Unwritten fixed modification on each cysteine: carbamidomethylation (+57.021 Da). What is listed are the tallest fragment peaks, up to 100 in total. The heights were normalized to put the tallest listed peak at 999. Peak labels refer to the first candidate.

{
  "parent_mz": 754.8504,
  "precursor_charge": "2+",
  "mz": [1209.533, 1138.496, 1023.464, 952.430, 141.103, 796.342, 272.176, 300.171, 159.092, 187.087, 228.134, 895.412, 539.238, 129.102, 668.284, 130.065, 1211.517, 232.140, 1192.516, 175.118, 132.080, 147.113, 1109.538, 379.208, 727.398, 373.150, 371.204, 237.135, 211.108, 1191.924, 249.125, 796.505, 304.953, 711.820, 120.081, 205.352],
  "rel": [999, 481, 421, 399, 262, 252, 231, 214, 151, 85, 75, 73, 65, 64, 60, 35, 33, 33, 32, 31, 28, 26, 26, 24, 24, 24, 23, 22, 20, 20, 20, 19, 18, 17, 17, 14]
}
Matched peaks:
| m/z | ion |
|---|---|
| 175.12 | y(1) |
| 232.14 | y(2) |
| 379.21 | y(3) |
| 539.24 | y(4) |
| 668.28 | y(5) |
| 796.34 | y(6) |
| 895.41 | y(7) |
| 952.43 | y(8) |
| 1023.46 | y(9) |
| 1138.50 | y(10) |
| 1209.53 | y(11) |
| 300.17 | b(2) |
| 371.20 | b(3) |
| 1192.52 | y(11)-17 |
| 272.18 | a(2) |
| 228.13 | int(VQ) |
| 373.15 | int(WAD) |
| 120.08 | Imm-F |
| 159.09 | Imm-W |
Interpretation: LWADAGVQECFGR
ID confidence: firm
Competing matches: none
Calculated monoisotopic mass: 1507.6878 Da
Error: -1.0 ppm
Explained intensity: 83%
Cleavages seen: 11 of 12
Measured neutral mass: 1507.686 Da
Order not fixed by the main ion series: L1-W2

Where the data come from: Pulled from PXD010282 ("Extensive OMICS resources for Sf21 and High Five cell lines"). The study's record names Spodoptera frugiperda and Trichoplusia ni. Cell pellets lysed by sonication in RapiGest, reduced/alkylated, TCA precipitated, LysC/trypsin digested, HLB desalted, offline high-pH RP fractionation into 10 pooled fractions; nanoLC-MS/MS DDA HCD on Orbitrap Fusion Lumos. Experimental condition: strain: High Five; material: cells; extract: tryptic peptides, high pH reversed-phase prefractionated; method: MaxQuant Andromeda peak list, HCD FTMS. Digestion: trypsin. The peak lists were processed by MaxQuant, which moves fragments of known charge to their 1+ m/z.